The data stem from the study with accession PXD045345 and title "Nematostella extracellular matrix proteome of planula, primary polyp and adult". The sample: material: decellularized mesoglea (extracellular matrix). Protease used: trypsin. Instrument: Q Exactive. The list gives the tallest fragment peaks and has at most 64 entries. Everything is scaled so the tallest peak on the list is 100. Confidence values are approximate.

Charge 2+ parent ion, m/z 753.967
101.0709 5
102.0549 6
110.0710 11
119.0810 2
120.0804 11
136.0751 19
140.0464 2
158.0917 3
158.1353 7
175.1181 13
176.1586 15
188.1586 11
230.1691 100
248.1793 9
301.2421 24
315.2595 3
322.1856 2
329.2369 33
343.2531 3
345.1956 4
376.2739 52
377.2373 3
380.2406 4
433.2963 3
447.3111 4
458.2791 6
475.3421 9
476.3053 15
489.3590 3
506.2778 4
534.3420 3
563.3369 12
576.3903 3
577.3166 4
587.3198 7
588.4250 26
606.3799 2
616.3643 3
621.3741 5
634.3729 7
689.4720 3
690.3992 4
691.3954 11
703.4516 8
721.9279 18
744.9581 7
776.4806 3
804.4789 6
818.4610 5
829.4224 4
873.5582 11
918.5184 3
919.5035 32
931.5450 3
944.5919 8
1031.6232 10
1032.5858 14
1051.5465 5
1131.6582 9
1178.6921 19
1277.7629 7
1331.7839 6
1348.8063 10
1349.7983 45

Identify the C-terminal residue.
K (lysine).

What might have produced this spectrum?
(tmt)-VFSAGLDLVK(tmt) (confident)

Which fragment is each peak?
imm. F	120.0804
intact tag	230.1691
a1+	301.2421
b1+	329.2369
y1+	376.2739
y2+	475.3421
b2+	476.3053
b3+	563.3369
y3+	588.4250
a4+	606.3799
b4-H2O+	616.3643
b4+	634.3729
b5+	691.3954
y4+	703.4516
p-H2O++	744.9581
a6+	776.4806
b6+	804.4789
y6+	873.5582
b7+	919.5035
y7+	944.5919
y8+	1031.6232
b8+	1032.5858
b9+	1131.6582
y9+	1178.6921

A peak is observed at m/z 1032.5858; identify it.
The peak at m/z 1032.5858 is the ion b8+, which here means the first 8 residues (VFSAGLDL), charge 1+.

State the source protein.
Enoyl-CoA delta isomerase 1, mitochondrial (NEMVEDRAFT_v1g202353, A7RUI0), residues 44 to 53; the same sequence is also encoded elsewhere (other genes: 1).

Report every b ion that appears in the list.
b1, b2, b3, b4, b5, b6, b7, b8 and b9.

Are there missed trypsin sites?
There are none.